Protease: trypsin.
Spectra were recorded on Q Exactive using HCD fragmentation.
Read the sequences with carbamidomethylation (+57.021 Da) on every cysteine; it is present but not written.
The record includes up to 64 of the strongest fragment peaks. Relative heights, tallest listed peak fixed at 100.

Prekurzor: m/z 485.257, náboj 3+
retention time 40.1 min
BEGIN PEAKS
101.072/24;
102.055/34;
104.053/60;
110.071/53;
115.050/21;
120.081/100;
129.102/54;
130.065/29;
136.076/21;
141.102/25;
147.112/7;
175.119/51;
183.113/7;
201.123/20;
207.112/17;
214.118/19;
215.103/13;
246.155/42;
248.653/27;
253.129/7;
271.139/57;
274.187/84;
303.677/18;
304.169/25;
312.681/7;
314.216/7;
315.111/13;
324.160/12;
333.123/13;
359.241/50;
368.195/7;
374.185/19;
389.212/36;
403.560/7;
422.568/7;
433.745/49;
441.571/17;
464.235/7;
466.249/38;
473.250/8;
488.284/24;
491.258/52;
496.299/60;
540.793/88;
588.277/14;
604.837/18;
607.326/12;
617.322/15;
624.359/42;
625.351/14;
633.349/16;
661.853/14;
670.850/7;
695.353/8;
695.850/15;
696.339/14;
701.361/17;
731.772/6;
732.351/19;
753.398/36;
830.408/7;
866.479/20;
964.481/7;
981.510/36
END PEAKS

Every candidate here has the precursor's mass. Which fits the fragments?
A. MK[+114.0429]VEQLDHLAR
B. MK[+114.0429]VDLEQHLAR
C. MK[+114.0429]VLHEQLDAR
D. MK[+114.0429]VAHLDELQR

Which one? B, MK[+114.0429]VDLEQHLAR.

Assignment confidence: 0.99
Ions assigned:
mz,ion
175.119,y(1)
246.155,y(2)
359.241,y(3)
496.299,y(4)
248.653,y(4)^2+
624.359,y(5)
312.681,y(5)^2+
753.398,y(6)
866.479,y(7)
433.745,y(7)^2+
981.510,y(8)
491.258,y(8)^2+
540.793,y(9)^2+
661.853,y(10)^2+
374.185,b(2)
473.250,b(3)
588.277,b(4)
701.361,b(5)
830.408,b(6)
607.326,y(5)-17
304.169,y(5)-17^2+
368.195,y(6)-18^2+
964.481,y(8)-17
215.103,internal VD
101.072,immonium Q
102.055,immonium E
104.053,immonium M
110.071,immonium H